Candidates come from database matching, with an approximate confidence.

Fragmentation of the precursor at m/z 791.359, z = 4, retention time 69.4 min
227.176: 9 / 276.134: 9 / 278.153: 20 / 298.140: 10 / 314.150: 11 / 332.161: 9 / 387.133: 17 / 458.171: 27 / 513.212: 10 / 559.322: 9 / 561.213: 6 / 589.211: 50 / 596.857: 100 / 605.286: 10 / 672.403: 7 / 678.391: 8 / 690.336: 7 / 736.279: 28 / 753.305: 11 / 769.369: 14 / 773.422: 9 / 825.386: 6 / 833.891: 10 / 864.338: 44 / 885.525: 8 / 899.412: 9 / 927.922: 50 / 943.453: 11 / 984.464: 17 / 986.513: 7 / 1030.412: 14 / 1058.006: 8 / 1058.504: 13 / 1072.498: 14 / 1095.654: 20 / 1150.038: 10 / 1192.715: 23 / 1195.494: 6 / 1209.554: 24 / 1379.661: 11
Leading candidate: C[Carbamidomethyl]PEAMFQPSFLGMESAGIHETSYNSIMK
Posterior probability: 99%
Runners-up: nothing close
Mods: carbamidomethylation on C1 | Cleavages seen: 16 of 27 | Measured neutral mass: 3161.407 Da
Ions assigned: 927.922 y17++, 589.211 b5+, 864.338 b7+, 736.279 b6+, 458.171 b4+, 1209.554 y10+, 278.153 y2+, 387.133 b3+, 984.464 y18++, 1072.498 y9+, 1030.412 b9-H2O+, 769.369 y14++, 1058.504 y19++ isotope, 1379.661 y12+, 943.453 y8+, 314.150 PSF-H2O internal, 833.891 y15++, 605.286 y10++, 298.140 PEA internal, 1150.038 y21++, 276.134 FQ internal, 332.161 PSF internal, 899.412 y16++, 1058.006 y19++, 690.336 y12++, 825.386 y7-NH3+, 1195.494 b10+, 561.213 a5+

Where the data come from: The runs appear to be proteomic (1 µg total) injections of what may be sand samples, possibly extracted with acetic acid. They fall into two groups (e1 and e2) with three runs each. Digestion of the proteins employed trypsin. Tandem mass spectra were obtained by HCD.